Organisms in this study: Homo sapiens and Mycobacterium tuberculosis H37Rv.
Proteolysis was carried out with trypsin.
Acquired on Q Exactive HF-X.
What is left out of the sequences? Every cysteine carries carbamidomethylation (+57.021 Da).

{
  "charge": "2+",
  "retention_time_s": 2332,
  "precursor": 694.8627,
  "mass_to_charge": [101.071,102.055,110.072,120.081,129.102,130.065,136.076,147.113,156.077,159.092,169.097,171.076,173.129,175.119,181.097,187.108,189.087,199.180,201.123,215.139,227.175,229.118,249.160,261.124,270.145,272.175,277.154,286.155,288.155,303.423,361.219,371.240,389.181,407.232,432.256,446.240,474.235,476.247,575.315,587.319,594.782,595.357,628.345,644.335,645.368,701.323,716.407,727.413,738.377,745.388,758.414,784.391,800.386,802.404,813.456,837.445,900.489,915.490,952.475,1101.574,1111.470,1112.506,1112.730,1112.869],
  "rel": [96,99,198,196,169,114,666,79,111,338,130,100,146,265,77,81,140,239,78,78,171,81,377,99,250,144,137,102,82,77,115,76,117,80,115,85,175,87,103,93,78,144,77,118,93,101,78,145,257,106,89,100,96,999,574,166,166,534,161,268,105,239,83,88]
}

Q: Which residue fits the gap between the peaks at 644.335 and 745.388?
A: The gap amounts to 101.053; the matching residue is threonine (T) at residue mass 101.048.

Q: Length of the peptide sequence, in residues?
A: 13 amino acid residues.

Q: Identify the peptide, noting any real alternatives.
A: TSVWIGTGSEPVR, probability 99%

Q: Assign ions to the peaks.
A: 102.055: imm. E, 159.092: imm. W, 171.076: b2-18, 175.119: y1, 189.087: b2, 270.145: b3-18, 288.155: b3, 371.240: y3, 446.240: a4, 474.235: b4, 587.319: b5, 644.335: b6, 745.388: b7, 802.404: b8, 915.490: y9, 1101.574: y10

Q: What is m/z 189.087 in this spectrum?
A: At m/z 189.087: b2, corresponding to the first 2 residues (TS), charge 1+.

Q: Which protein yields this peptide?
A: Methionyl-tRNA formyltransferase (fmt, P9WND3, Mycobacterium tuberculosis), residues 270 to 282.

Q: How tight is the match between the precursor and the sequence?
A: From the calculated m/z, 694.8621, an error of +0.9 ppm follows.

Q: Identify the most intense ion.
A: m/z 802.404 is labelled b8, which refers to the first 8 residues (TSVWIGTG), charge 1+.